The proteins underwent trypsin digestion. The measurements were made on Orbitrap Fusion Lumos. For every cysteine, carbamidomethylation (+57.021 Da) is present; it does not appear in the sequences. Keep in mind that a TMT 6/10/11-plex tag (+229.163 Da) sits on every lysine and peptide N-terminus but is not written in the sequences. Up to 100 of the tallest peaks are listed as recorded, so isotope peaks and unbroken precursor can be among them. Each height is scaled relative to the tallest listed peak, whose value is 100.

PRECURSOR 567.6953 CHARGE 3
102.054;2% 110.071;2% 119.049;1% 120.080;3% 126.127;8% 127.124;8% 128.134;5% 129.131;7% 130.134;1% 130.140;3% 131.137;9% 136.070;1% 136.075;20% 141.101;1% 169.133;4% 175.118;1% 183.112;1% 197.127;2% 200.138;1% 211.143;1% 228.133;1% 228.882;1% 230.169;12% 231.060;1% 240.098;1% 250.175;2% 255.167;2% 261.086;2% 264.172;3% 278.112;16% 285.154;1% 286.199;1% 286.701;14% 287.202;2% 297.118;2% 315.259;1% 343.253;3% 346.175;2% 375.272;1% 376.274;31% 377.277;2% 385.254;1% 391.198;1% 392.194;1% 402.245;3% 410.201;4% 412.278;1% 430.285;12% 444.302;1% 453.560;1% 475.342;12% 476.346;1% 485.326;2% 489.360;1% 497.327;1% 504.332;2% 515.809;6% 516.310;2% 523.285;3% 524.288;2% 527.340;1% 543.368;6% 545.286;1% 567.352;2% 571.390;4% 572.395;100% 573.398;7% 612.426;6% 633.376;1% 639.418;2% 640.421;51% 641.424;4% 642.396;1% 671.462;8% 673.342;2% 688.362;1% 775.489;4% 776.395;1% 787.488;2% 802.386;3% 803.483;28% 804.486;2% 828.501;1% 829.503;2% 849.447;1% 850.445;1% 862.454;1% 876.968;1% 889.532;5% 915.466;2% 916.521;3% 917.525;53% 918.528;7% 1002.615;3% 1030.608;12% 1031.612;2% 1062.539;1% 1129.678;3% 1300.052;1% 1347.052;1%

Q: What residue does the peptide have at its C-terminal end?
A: That is lysine (K).

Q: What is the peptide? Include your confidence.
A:
1) LSPIYNLVPVK	secure, 99%

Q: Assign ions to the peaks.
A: [(126.127, "reporter"), (127.124, "reporter"), (128.134, "reporter"), (129.131, "reporter"), (130.134, "reporter"), (130.140, "reporter"), (131.137, "reporter"), (136.075, "Y immonium"), (169.133, "internal VP-CO"), (197.127, "internal VP"), (200.138, "internal NL-CO"), (211.143, "internal PI"), (228.133, "internal NL"), (230.169, "intact tag"), (278.112, "internal YN"), (286.701, "y3++"), (287.202, "y3++ M+1"), (315.259, "a1"), (343.253, "b1"), (376.274, "y1"), (377.277, "y1 M+1"), (391.198, "internal IYN"), (412.278, "b2-H2O"), (430.285, "b2"), (475.342, "y2"), (476.346, "y2 M+1"), (527.340, "b3"), (572.395, "y3"), (573.398, "y3 M+1"), (612.426, "a4"), (640.421, "b4"), (641.424, "b4 M+1"), (671.462, "y4"), (775.489, "a5"), (803.483, "b5"), (804.486, "b5 M+1"), (889.532, "a6"), (917.525, "b6"), (918.528, "b6 M+1"), (1002.615, "a7"), (1030.608, "b7"), (1031.612, "b7 M+1"), (1129.678, "b8")]